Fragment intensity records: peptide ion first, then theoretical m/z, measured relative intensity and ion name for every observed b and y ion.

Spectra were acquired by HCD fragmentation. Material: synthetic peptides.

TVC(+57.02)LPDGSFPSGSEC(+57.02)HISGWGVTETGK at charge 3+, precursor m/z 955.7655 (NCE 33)
147.11 (53) [y1], 201.12 (15) [b2], 361.15 (39) [b3], 474.24 (26) [b4], 830.37 (8) [b8],
922.90 (13) [b17++], 966.42 (100) [b18++]

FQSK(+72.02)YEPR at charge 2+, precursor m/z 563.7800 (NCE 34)
175.12 (6) [y1], 272.17 (52) [y2], 276.13 (20) [b2], 363.17 (3) [b3], 382.70 (2) [y5++],
401.21 (7) [y3], 426.22 (1) [y6++], 490.25 (1) [y7++], 564.28 (28) [y4], 764.39 (15) [y5],
851.43 (100) [y6], 979.48 (7) [y7]

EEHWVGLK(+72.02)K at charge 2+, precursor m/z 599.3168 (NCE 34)
147.11 (61) [y1], 347.23 (73) [y2], 396.15 (93) [b3], 460.31 (12) [y3], 470.27 (83) [y7++],
517.33 (77) [y4], 582.23 (28) [b4], 616.40 (100) [y5], 681.30 (17) [b5], 738.32 (22) [b6],
802.48 (91) [y6], 851.40 (23) [b7], 939.54 (16) [y7], 1051.52 (8) [b8]